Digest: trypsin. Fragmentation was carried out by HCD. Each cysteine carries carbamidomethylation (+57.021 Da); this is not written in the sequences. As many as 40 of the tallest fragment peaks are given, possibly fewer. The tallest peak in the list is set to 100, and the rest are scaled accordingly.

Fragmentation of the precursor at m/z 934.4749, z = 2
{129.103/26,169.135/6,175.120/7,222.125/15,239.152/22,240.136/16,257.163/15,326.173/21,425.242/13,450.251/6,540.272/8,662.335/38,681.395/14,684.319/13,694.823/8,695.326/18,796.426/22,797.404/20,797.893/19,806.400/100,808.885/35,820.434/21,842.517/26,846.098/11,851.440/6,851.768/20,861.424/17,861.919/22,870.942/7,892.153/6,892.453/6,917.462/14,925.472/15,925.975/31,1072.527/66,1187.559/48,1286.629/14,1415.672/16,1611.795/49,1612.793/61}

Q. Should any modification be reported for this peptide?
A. No, nothing to report.

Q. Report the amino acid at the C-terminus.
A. Arginine, symbol R.

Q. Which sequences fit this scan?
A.
1. KQPVEVDHDQLEQFR | very high, 99%

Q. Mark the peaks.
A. 175.120 y1; 239.152 b2-H2O; 240.136 b2-NH3; 257.163 b2; 326.173 int. PVE; 425.242 int. PVEV; 450.251 y3; 540.272 int. PVEVD; 681.395 b6; 796.426 b7; 797.404 y13-H2O^2; 797.893 y13-NH3^2; 806.400 y13^2; 820.434 y6; 861.424 y14-H2O^2; 861.919 y14-NH3^2; 917.462 y7-H2O; 925.472 precursor-H2O^2; 925.975 precursor-NH3^2; 1072.527 y8; 1187.559 y9; 1286.629 y10; 1415.672 y11; 1611.795 y13; 1612.793 y13 isotope

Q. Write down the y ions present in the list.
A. y1, y3, y6, y8, y9, y10, y11 and y13.